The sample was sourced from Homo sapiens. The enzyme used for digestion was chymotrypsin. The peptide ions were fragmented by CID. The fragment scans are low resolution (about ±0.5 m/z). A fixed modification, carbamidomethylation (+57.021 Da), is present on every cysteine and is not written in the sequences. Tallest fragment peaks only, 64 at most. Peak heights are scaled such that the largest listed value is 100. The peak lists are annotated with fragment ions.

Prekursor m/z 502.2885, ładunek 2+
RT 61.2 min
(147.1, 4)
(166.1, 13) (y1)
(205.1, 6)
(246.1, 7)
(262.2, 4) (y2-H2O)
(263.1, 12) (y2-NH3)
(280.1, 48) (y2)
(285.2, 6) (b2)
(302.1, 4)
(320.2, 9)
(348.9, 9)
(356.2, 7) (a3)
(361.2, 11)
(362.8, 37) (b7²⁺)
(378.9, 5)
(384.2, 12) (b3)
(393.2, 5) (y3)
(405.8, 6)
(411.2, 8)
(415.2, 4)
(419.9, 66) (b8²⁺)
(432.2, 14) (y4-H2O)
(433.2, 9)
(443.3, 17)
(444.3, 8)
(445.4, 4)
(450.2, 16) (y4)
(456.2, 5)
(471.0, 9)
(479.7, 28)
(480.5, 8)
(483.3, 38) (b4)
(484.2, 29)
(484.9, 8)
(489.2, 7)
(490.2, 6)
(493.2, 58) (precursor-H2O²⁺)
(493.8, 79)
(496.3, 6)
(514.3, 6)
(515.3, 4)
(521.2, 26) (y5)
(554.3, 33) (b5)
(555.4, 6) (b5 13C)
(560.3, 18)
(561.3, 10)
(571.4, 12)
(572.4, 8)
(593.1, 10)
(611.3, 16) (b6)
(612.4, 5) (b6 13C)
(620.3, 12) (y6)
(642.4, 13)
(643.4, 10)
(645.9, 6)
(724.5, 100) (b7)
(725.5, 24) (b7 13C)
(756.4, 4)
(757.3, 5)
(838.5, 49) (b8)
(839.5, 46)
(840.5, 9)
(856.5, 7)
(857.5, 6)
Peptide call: RQVVAGLNF [very high, 99%]
Molecular formula: C45H74N14O12
Monoisotopic mass: 1002.5611 Da
Mass error: +1.4 ppm
Backbone bonds with an ion: 7 of 8
Protein match: Kininogen-1 (KNG1, P01042)
Location: 187-195
Organism: Homo sapiens
Stretches of unproven order: R1-Q2